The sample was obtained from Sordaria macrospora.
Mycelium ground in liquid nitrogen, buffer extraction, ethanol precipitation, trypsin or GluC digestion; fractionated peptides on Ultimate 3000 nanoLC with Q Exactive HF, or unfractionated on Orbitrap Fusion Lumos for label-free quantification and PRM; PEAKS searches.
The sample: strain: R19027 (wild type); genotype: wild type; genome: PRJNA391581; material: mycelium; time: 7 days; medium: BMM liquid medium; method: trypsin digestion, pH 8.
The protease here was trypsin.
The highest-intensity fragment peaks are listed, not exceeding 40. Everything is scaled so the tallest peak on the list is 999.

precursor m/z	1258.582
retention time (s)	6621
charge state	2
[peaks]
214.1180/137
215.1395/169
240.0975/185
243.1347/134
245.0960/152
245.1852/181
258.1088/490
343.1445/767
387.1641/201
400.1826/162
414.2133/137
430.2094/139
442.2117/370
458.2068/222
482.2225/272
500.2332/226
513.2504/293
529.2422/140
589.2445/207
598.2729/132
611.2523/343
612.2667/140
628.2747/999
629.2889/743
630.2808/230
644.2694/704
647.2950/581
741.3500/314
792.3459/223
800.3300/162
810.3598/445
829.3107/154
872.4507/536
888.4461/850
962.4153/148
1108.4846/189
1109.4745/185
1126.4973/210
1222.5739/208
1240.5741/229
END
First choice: EIEQFYSTQIEEM[+15.9949]PMNVADLI
Reliability: tentative, 45%
Could also be: EIEQFYSTQIEEMPM[+15.9949]NVADLI, tentative, 45%
Protein match: ATP-dependent RNA helicase eIF4A (SMACR_00367, A0A8S8ZRD4)
Measured neutral mass: 2515.149 Da
Peak identities for the leading candidate:
* 245.1852 = y_2+
* 872.4507 = y_8+
* 243.1347 = b_2+
* 500.2332 = b_4+
* 647.2950 = b_5+
* 810.3598 = b_6+
* 1126.4973 = b_9+
* 482.2225 = b_4-H2O+
* 629.2889 = b_5-H2O+
* 630.2808 = b_5-NH3+
* 792.3459 = b_6-H2O+
* 1108.4846 = b_9-H2O+
* 1109.4745 = b_9-NH3+
* 1222.5739 = b_10-NH3+
* 215.1395 = a_2+
* 343.1445 = int. PMN
* 400.1826 = int. NVAD
* 442.2117 = int. PMNV
* 513.2504 = int. PMNVA
* 628.2747 = int. PMNVAD